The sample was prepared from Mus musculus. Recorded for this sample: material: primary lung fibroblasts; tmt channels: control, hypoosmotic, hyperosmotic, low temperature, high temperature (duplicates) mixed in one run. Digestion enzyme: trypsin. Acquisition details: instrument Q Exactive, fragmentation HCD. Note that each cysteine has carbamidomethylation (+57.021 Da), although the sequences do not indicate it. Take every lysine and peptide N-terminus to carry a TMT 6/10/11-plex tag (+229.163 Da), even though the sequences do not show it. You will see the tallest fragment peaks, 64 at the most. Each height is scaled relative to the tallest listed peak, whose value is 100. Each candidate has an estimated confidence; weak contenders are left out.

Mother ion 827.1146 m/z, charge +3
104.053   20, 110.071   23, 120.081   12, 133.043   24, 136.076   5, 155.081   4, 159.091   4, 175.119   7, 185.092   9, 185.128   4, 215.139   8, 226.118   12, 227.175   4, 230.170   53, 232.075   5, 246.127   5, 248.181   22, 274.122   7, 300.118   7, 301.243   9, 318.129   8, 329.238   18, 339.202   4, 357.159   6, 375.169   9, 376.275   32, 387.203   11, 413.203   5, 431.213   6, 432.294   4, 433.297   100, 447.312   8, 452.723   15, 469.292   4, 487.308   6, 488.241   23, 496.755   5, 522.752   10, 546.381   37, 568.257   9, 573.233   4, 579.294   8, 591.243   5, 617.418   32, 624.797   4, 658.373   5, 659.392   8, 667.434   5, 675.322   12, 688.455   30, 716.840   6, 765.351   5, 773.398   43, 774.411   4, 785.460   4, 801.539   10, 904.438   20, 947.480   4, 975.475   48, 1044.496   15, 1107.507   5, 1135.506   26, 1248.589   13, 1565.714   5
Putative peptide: VSAGNDMACLTTDLLAALGK
Certainty: 99%
PTMs: only the fixed ones | Molecular formula: C100[13C]8H185N25[15N]2O34S2 | Theoretical neutral mass: 2478.3228 Da | Intensity explained: 69% | Bonds covered: 15 of 19 | Protein's organism: Mus musculus
Interpreted peaks:
y2	433.297
cleaved tag	230.170
b8	975.475
b6	773.398
y3	546.381
y4	617.418
y1	376.275
y5	688.455
b9	1135.506
immonium C(cam)	133.043
b7	904.438
immonium M	104.053
b1	329.238
b10	1248.589
y6	801.539
a1	301.243
int. CLT	375.169
int. TTD	318.129
int. LT	215.139
int. TTD-H2O	300.118
int. CL	274.122
int. CLT-H2O	357.159
int. LTTD	431.213
b3	487.308
int. AC	232.075
int. CL-CO	246.127
a9	1107.507
b13	1565.714
b5	658.373
b3-H2O	469.292
int. LA	185.128
a8	947.480
int. LL	227.175